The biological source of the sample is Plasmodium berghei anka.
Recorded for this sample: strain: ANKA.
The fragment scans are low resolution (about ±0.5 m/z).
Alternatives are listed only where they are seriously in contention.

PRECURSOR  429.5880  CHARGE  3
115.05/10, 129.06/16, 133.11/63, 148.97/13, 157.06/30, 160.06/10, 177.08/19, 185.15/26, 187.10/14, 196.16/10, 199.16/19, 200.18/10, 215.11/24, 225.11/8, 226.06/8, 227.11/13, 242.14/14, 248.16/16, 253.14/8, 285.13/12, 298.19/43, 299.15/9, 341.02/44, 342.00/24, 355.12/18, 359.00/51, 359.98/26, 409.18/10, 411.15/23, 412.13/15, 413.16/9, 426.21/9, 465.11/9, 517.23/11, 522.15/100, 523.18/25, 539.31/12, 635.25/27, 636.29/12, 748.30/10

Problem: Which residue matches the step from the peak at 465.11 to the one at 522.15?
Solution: The difference is 57.04, which corresponds to glycine (G), residue mass 57.02.

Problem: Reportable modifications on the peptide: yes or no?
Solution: Yes. Reportable: carbamidomethylation on C10.

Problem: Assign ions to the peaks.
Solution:
248.16  y2 +TK
465.11  y4 +GC[Carbamidomethyl]
522.15  y5 +G
635.25  y6 +I
748.30  y7 +L
185.15  b2 +AL
298.19  b3 +L
539.31  b5 +LQ
129.06  y1-H2O
157.06  a2
523.18  y5 isotope
636.29  y6 isotope

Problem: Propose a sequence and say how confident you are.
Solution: ALLLQLIGGC[Carbamidomethyl]TK (prob. 99%)

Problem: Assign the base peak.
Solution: For m/z 522.15, the assignment is y5: the last 5 residues (GGCTK), charge 1+.

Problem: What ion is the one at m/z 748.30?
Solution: At m/z 748.30: y7, corresponding to the last 7 residues (LIGGCTK), charge 1+.

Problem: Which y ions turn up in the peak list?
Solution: y2, y4, y5, y6 and y7.